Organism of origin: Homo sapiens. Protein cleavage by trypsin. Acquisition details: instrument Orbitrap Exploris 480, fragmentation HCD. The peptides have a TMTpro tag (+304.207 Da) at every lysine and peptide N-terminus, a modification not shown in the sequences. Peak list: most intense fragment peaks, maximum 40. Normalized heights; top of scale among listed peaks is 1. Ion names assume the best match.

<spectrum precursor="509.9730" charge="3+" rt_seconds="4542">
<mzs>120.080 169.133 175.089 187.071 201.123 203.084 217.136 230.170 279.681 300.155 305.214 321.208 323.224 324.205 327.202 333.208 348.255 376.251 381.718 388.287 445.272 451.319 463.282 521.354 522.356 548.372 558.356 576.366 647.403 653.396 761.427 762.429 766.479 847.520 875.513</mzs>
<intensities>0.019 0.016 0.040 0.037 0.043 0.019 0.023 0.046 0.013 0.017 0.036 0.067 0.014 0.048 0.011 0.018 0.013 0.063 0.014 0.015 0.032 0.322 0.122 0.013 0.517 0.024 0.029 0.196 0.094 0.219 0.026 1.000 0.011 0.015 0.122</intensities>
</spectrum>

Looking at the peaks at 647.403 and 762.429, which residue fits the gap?
A residue mass of 115.027, that of aspartate (D), matches the observed gap of 115.026.

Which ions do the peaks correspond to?
int(MA-28) 175.089; int(MA) 203.084; intact tag 305.214; y3^2 327.202; y1 451.319; y2 522.356; b3 647.403; y3 653.396; b4 762.429; y4 766.479; a5 847.520; b5 875.513

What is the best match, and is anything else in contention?
ITQDLMAK
Estimated confidence: 0.98

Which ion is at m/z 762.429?
The peak at m/z 762.429 is assigned to b4, which represents the first 4 residues (ITQD), charge 1+.

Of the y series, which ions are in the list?
y1, y2, y3 and y4.

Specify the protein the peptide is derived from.
Splicing factor, suppressor of white-apricot homolog (SFSWAP, Q12872), residues 928 to 935.

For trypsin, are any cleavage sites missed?
There are none.